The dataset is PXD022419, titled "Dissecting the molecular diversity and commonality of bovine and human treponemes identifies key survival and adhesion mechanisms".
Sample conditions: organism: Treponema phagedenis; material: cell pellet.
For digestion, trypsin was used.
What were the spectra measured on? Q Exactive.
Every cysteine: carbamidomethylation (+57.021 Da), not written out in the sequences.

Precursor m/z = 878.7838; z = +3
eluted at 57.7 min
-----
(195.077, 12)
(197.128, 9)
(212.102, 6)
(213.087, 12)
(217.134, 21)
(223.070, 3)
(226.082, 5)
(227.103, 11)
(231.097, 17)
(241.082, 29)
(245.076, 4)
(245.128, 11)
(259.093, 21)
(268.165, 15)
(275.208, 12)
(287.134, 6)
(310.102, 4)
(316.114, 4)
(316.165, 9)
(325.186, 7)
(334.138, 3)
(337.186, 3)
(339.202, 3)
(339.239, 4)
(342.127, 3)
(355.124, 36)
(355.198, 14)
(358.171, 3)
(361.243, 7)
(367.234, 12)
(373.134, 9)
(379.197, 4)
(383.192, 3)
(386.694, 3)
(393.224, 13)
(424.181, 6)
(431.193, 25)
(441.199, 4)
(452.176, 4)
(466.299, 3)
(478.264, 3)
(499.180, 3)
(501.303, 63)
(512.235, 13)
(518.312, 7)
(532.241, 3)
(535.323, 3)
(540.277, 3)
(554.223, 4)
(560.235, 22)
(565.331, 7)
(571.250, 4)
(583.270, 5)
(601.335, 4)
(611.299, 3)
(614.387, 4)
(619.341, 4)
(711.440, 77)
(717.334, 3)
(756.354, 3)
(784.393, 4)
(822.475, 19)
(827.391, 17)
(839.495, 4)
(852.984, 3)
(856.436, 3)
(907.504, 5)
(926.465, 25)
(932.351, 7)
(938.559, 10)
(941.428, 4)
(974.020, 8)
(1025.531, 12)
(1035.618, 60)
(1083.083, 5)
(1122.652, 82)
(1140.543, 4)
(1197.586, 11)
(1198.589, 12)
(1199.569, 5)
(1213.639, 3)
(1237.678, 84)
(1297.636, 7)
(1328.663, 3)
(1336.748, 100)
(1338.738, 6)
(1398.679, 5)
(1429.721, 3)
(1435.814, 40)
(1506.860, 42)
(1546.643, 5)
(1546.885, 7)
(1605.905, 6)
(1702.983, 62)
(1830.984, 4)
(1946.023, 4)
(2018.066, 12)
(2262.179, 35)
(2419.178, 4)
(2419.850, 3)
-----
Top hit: EENPFADEPVAVVDSPVQPLPEKK, probability 99%
Modified residues: none
Elemental formula: C118H184N28O40
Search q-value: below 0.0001
Neutral mass: 2633.330 Da
Residues the ladder does not order: D7-E8, P21-E22
Annotated peaks:
  275.208 y2
  501.303 y4
  614.387 y5
  711.440 y6
  839.495 y7
  938.559 y8
  1035.618 y9
  518.312 y9^2
  1122.652 y10
  1237.678 y11
  619.341 y11^2
  1336.748 y12
  1435.814 y13
  1506.860 y14
  1605.905 y15
  1702.983 y16
  974.020 y18^2
  2018.066 y19
  1083.083 y20^2
  2262.179 y21
  259.093 b2
  373.134 b3
  932.351 b8
  822.475 y7-NH3
  907.504 y17-H2O^2
  241.082 b2-H2O
  355.124 b3-H2O
  452.176 b4-H2O
  231.097 a2
  197.128 int PV
  212.102 int NP
  217.134 int PF-CO
  227.103 int EP
  245.076 int DE
  245.128 int PF
  268.165 int PVA
  316.114 int ADE
  316.165 int PFA
  325.186 int PVQ
  334.138 int FAD
  337.186 int PEK-H2O
  339.202 int QPL
  342.127 int DEP
  355.198 int PEK
  367.234 int PVAV
  431.193 int PFAD
  441.199 int DEPV
  466.299 int PVAVV
  535.323 int PVQPL
  560.235 int PFADE
  565.331 int PLPEK